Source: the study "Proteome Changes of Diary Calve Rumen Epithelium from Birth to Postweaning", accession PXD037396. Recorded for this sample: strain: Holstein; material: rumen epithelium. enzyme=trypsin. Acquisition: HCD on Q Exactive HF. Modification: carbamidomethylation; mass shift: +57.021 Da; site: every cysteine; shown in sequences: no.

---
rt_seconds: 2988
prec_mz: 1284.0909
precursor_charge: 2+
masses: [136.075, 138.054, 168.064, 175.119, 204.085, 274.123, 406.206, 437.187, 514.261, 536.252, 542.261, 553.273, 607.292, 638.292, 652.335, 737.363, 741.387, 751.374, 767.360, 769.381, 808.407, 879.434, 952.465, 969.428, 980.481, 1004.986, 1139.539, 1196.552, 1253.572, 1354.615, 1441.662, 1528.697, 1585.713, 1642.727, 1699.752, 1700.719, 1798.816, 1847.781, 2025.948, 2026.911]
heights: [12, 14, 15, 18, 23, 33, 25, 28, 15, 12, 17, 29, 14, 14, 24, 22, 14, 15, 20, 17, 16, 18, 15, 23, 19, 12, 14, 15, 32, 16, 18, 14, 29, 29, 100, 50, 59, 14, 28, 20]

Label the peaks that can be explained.
175.119 = y1 +R, 406.206 = y4 +GSS, 553.273 = y5 +F, 652.335 = y6 +V, 767.360 = y7 +D, 969.428 = y9 +SD, 1139.539 = y11 +GL, 1196.552 = y12 +G, 1253.572 = y13 +G, 1354.615 = y14 +T, 1441.662 = y15 +S, 1528.697 = y16 +S, 1585.713 = y17 +G, 1642.727 = y18 +G, 1699.752 = y19 +G, 1798.816 = y20 +V, 2025.948 = y23 +GGI, 542.261 = b7, 769.381 = b10 +GGI, 536.252 = y5-NH3, 638.292 = b9-H2O, 751.374 = b10-H2O, 514.261 = a7, 741.387 = a10

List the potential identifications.
N(+0.98)GVGGGVGGIVGGGSSTGGGLSDDVFGSSR (prob. 0.95)

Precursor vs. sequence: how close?
The calculated m/z is 1284.1021, so the error is -8.7 ppm.